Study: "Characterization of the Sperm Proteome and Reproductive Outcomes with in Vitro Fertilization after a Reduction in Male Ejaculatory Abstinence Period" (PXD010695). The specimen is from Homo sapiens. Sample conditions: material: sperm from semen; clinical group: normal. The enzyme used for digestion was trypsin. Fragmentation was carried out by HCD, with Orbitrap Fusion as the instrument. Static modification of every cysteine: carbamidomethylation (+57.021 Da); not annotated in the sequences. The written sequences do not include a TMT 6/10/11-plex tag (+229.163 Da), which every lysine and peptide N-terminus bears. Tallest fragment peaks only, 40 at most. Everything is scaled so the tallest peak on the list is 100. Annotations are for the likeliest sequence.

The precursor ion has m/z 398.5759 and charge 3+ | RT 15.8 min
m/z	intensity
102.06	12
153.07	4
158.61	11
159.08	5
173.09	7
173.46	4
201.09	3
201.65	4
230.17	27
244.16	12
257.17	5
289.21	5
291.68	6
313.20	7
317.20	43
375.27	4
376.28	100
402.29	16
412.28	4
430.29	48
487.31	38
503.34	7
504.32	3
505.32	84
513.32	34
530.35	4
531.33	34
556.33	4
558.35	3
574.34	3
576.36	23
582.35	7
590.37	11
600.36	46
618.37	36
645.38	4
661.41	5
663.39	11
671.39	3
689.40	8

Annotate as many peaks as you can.
  376.28 y1
  505.32 y2
  576.36 y3
  663.39 y4
  317.20 b1
  430.29 b2
  531.33 b3
  618.37 b4
  689.40 b5
  487.31 y2-H2O
  244.16 y2-H2O(2+)
  558.35 y3-H2O
  645.38 y4-H2O
  412.28 b2-H2O
  513.32 b3-H2O
  600.36 b4-H2O
  671.39 b5-H2O
  289.21 a1
  402.29 a2
  503.34 a3
  590.37 a4
  661.41 a5
  159.08 internal SA
  173.09 internal AE-CO
  201.09 internal AE
  102.06 E immonium
  230.17 intact tag

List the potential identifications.
SLTSAEK - near certain, 99%

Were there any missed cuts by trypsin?
None.

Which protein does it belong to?
A-kinase anchor protein 4 (AKAP4, Q5JQC9), residues 489 to 495.

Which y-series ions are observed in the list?
y1, y2, y3 and y4.

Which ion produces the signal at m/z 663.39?
m/z 663.39 = y4; the last 4 residues (SAEK), charge 1+.